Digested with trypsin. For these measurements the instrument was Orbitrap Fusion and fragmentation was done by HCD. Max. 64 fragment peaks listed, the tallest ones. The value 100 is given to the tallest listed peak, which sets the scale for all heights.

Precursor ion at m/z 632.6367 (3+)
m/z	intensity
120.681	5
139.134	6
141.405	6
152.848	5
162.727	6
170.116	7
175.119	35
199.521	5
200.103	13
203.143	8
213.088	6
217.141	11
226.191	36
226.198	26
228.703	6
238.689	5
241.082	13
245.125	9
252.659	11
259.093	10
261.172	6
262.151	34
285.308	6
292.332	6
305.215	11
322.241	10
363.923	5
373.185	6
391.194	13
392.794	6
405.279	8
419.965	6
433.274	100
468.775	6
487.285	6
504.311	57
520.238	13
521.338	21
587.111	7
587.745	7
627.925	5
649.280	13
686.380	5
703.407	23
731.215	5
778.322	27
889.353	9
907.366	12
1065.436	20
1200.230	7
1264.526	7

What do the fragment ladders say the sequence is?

The precursor, m/z 632.6367 with charge state 3+, has neutral mass 1894.888 Da.

y ladder, starting at 19.018 for water plus a proton, read from the C-terminus:
y1 175.119: +156.101 = R
y2 262.151: +87.032 = S
y3 391.194: +129.043 = E
y4 520.238: +129.044 = E
y5 649.280: +129.042 = E
y6 778.322: +129.042 = E
y7 907.366: +129.044 = E
y9 1065.436: +158.070 = tentatively A + S, or G + T, order unknown
y11 1264.526: +199.090 = tentatively A + Q, order unknown
Mass difference, last y ion to MH+: 631.37 = residues left unassigned

b ladder (N-terminus first), start = proton (1.007):
b1 433.274: +432.267 = Q with the terminal +304.21
b2 504.311: +71.037 = A
b4 703.407: +199.096 = tentatively A + Q, order unknown

From b 504.311, y 1264.526 and the neutral mass: 128.07 = Q
From b 703.407, y 1264.526 and the neutral mass: 71.03 = A
From b 703.407, y 1065.436 and the neutral mass: 128.06 = Q

These steps get as far as (tmtpro)-QAQAQ<gap 158.070>EEEEESR, leaving the gaps open.

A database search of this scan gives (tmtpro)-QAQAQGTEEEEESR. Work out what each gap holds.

Gap 158.070 -> GT (158.069)
Total: 1894.883 Da calculated, 1894.888 Da from the precursor.

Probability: 0.99
Peak annotations: 175.12 is y1, 200.10 is int AQ, 241.08 is int EE-H2O, 245.13 is y2-NH3, 259.09 is int EE, 262.15 is y2, 305.22 is cleaved tag, 373.19 is y3-H2O, 391.19 is y3, 405.28 is a1, 433.27 is b1, 487.29 is b2-NH3, 504.31 is b2, 520.24 is y4, 649.28 is y5, 686.38 is b4-NH3, 703.41 is b4, 778.32 is y6, 889.35 is y7-H2O, 907.37 is y7, 1065.44 is y9, 1264.53 is y11